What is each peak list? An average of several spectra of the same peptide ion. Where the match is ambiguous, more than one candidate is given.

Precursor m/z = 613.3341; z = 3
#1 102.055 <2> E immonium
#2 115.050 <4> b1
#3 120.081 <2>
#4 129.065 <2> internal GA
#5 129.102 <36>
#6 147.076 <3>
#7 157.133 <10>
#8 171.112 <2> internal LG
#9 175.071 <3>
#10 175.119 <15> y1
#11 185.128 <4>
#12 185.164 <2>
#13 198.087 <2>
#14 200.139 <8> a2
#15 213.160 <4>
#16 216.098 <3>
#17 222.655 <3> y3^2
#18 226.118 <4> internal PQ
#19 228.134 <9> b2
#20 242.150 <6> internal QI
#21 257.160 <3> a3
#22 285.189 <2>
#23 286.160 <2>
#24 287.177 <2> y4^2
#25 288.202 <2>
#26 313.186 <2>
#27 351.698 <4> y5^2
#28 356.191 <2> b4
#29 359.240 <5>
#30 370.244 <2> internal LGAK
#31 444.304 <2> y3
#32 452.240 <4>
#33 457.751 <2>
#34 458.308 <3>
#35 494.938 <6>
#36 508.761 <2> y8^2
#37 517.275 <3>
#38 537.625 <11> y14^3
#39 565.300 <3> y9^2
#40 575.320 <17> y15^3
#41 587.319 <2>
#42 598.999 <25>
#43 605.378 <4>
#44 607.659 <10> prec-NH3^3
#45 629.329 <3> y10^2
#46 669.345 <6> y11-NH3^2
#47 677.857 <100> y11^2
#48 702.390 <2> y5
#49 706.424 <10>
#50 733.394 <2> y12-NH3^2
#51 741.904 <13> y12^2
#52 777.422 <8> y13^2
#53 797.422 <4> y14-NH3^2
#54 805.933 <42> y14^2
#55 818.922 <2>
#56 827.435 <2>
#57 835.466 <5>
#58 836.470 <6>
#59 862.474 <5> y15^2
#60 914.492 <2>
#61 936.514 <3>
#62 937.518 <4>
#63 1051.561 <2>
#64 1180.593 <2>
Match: [Carbamyl]-ALGAKPQINAEEEIRR, probability 0.99
Mods: carbamylation on the N-terminus
Molecular formula: C77H132N26O26
Theoretical neutral mass: 1836.9806 Da
Explained intensity: 64%

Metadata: The specimen is from Escherichia coli. The data were collected using HCD fragmentation.